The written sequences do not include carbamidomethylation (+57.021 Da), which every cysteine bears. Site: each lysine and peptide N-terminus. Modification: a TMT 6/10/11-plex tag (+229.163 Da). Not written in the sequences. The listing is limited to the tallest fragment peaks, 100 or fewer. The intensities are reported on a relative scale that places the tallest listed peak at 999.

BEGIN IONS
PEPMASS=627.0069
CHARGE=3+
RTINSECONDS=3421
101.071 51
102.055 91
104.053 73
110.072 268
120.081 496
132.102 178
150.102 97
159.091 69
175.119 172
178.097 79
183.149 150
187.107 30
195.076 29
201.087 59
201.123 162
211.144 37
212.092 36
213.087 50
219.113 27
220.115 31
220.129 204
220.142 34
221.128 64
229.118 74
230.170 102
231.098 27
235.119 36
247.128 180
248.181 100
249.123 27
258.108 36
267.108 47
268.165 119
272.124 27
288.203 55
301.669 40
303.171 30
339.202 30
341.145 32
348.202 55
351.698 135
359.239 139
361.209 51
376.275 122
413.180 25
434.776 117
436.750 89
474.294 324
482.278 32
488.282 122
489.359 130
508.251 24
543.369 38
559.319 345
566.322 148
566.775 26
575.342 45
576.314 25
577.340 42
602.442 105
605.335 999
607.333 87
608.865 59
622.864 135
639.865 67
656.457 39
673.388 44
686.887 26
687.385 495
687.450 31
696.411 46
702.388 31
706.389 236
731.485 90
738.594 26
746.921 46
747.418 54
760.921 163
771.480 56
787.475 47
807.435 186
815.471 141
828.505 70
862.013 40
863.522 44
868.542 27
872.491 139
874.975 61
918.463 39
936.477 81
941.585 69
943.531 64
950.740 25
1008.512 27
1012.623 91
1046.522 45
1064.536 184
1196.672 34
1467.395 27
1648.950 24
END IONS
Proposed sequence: MLMPIGAETFAEALR [high]
PTMs: only the fixed ones | Chemical formula: C81[13C]4H140N19[15N]O23S2 | Error: +2.3 ppm | Share of listed intensity explained: 50% | Cleavages seen: 14 of 14 | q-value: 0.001 | From protein: Enolase (eno, A0A6P1ZJP1) | Position in protein: 166-180 | Observed mass: 1877.999 Da | Peptide ends: one end was not made by the enzyme | Stretches of unproven order: none
Matched peaks: 102.06 -> imm E, 104.05 -> imm M, 120.08 -> imm F, 175.12 -> y1, 183.15 -> PI-CO internal, 201.09 -> AE internal, 211.14 -> PI internal, 213.09 -> ET-H2O internal, 219.11 -> FA internal, 221.13 -> TF-CO internal, 230.17 -> tag ion, 231.10 -> ET internal, 249.12 -> TF internal, 258.11 -> GAE internal, 268.17 -> PIG internal, 272.12 -> AEA internal, 288.20 -> y2, 339.20 -> PIGA internal, 359.24 -> y3, 361.21 -> b1, 474.29 -> b2, 488.28 -> y4, 559.32 -> y5, 577.34 -> a3, 605.34 -> b3, 702.39 -> b4, 706.39 -> y6, 787.48 -> a5, 807.44 -> y7, 815.47 -> b5, 872.49 -> b6, 918.46 -> y8-H2O, 936.48 -> y8, 943.53 -> b7, 1046.52 -> y10-H2O, 1064.54 -> y10

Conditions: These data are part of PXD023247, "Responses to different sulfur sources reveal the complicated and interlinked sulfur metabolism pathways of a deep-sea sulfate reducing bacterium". The sample under study is from Oceanidesulfovibrio marinus. Protease: trypsin. Mass spectrometer Q Exactive Plus, fragmentation HCD.